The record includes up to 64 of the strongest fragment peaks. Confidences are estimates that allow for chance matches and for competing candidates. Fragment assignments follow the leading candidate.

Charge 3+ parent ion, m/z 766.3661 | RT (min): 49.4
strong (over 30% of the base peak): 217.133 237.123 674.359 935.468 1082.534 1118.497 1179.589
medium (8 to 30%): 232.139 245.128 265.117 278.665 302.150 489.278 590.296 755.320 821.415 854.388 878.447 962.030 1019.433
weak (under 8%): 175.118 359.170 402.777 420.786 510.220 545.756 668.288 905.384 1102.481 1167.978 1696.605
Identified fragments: y1+ +R 175.118; y2+ +G 232.139; y5+ +SGI 489.278; y7+ +GQ 674.359; y8+ +F 821.415; y9+ +G 878.447; y10+ +G 935.468; y11+ +F 1082.534; y12+ +P 1179.589; y12++ 590.296; b2+ +TY 265.117; b7+ 905.384; b8+ +N 1019.433; b8++ 510.220; b9+ +V 1118.497; a2+ 237.123; PF-CO internal 217.133; PF internal 245.128; PFG internal 302.150; PFGG internal 359.170
Peptide: TYNNFHQNVPFGGFGQSGIGR
Chance of being right: 99%
Lower-ranked matches: none
Modified residues: none
Molecular formula: C103H145N31O30
Mass error: -0.4 ppm
Intensity explained: 87%
Backbone bonds with an ion: 12 of 20
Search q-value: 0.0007
Protein match: Aldehyde dehydrogenase 5, mitochondrial (ALD5, P40047)
Taxon: Saccharomyces cerevisiae
Termini: one end was not made by the enzyme
Residues the ladder does not order: T1-Y2, N3-Q7, G15-Q16, S17-I19

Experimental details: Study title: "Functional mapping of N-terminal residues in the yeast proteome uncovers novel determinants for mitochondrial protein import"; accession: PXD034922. Organism of origin: Saccharomyces cerevisiae. The sample: strain: BY4741; material: cells; genotype: ARD1-protein A tagged; treatment: bait Ard1p (NatA); extract: IgG affinity purification of translating ribosomes (sel-TRAP). Digestion protease: trypsin. Fragmentation by HCD; spectra measured on Q Exactive.